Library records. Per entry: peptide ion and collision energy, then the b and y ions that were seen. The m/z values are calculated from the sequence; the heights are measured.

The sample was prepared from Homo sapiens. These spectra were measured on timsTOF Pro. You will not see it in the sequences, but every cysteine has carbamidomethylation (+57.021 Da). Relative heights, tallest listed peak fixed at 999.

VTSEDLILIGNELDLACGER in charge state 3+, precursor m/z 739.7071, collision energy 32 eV
353.1711 (320) <y6++>
521.2137 (773) <y4>
592.2508 (825) <y5>
645.3090 (959) <b6>
705.3348 (290) <y6>
730.3641 (999) <y13++>
758.3931 (470) <b7>
820.3618 (807) <y7>
871.4771 (139) <b8>
933.4459 (238) <y8>
984.5612 (343) <b9>
1176.5314 (267) <y10>
1233.5529 (244) <y11>
1284.6682 (308) <b12>

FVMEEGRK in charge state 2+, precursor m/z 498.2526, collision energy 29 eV
247.1441 (112) <b2>
360.2354 (263) <y3>
489.2780 (543) <y4>
618.3206 (657) <y5>
749.3610 (999) <y6>
848.4294 (286) <y7>

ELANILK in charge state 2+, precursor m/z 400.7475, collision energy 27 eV
260.1969 (344) <y2>
373.2809 (319) <y3>
487.3239 (188) <y4>
541.2980 (262) <b5>
558.3610 (999) <y5>
671.4450 (303) <y6>

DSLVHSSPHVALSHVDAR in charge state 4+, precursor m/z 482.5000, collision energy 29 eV
246.1561 (461) <y2>
299.1588 (624) <y5++>
342.6748 (471) <y6++>
361.1830 (600) <y3>
412.2009 (423) <b8++>
434.7354 (821) <y8++>
460.2514 (581) <y4>
480.7303 (956) <b9++>
484.2696 (999) <y9++>
530.2645 (918) <b10++>
552.7991 (437) <y10++>
597.3104 (485) <y5>
684.3423 (577) <y6>
734.3706 (437) <b14++>
797.4265 (480) <y7>
868.4636 (509) <y8>
967.5320 (317) <y9>
1059.5217 (207) <b10>
1104.5908 (279) <y10>

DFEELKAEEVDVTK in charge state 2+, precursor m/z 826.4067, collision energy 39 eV
347.2289 (545) <y3>
521.1878 (650) <b4>
634.2719 (419) <b5>
819.4094 (999) <y7>
890.4465 (615) <y8>
962.4465 (538) <b8>
1018.5415 (873) <y9>
1131.6256 (391) <y10>

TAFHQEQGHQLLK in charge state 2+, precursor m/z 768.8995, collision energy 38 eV
373.2809 (782) <y3>
457.2194 (233) <b4>
501.3395 (999) <y4>
585.2780 (799) <b5>
638.3984 (724) <y5>
695.4199 (575) <y6>
823.4785 (749) <y7>
842.3792 (291) <b7>
952.5211 (682) <y8>
1080.5796 (391) <y9>
1164.5181 (300) <b10>

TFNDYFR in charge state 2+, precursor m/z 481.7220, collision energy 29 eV
322.1874 (140) <y2>
485.2507 (176) <y3>
600.2776 (139) <y4>
714.3206 (999) <y5>
861.3890 (215) <y6>

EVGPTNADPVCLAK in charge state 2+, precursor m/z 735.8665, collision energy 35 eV
286.1397 (264) <b3>
331.2340 (180) <y3>
484.2402 (225) <b5>
491.2646 (230) <y4>
590.3331 (201) <y5>
598.2831 (175) <b6>
669.3203 (188) <b7>
687.3858 (999) <y6>
784.3472 (102) <b8>
802.4128 (288) <y7>
873.4499 (89) <y8>
881.4000 (123) <b9>
987.4928 (306) <y9>
1088.5405 (301) <y10>
1185.5933 (405) <y11>
1242.6147 (296) <y12>

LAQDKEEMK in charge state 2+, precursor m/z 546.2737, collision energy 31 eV
278.1533 (711) <y2>
407.1959 (628) <y3>
536.2385 (371) <y4>
664.3334 (536) <y5>
685.3515 (999) <b6>
779.3604 (690) <y6>
814.3941 (700) <b7>
907.4189 (577) <y7>
978.4561 (906) <y8>